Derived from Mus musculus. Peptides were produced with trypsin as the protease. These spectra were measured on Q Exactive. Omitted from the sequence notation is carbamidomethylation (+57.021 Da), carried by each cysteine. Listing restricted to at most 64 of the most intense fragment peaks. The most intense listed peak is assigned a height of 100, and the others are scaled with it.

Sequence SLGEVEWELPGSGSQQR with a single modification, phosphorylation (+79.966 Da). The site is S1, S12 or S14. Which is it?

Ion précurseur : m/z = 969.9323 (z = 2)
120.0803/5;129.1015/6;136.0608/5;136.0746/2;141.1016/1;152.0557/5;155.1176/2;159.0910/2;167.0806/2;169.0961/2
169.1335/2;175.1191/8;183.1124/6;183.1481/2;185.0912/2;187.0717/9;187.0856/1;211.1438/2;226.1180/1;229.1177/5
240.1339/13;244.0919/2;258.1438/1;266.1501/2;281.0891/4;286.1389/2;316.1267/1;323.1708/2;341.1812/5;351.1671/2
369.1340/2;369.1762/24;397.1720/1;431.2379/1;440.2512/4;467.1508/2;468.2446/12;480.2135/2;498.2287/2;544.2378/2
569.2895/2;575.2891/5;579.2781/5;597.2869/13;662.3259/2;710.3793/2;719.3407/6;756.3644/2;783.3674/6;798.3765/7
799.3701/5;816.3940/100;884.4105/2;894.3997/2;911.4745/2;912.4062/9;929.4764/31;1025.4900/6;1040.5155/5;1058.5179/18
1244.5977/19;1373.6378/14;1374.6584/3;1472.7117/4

For y8 at 816.3940, y9 at 929.4764 and y11 at 1244.5977, S1 gives a match and placement on S12 gives none. S1, not S14, is consistent with y8 at 816.3940, y9 at 929.4764 and y11 at 1244.5977. The modified residue is S1: S[Phospho]LGEVEWELPGSGSQQR.

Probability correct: 99%
Annotation: 159.0910 imm(W) | 175.1191 y1 | 183.1124 b2-H3PO4 | 183.1481 int LP-CO | 187.0717 int GE | 211.1438 int LP | 229.1177 int EV | 240.1339 b3-H3PO4 | 281.0891 b2 | 286.1389 int GEV | 316.1267 int EW | 369.1762 b4-H3PO4 | 431.2379 y3 | 467.1508 b4 | 468.2446 b5-H3PO4 | 544.2378 int EVEW | 575.2891 y5 | 597.2869 b6-H3PO4 | 662.3259 y6 | 719.3407 y7 | 783.3674 b7-H3PO4 | 798.3765 y8-H2O | 799.3701 y8-NH3 | 816.3940 y8 | 911.4745 y9-H2O | 912.4062 b8-H3PO4 | 929.4764 y9 | 1025.4900 b9-H3PO4 | 1040.5155 y10-H2O | 1058.5179 y10 | 1244.5977 y11 | 1373.6378 y12 | 1472.7117 y13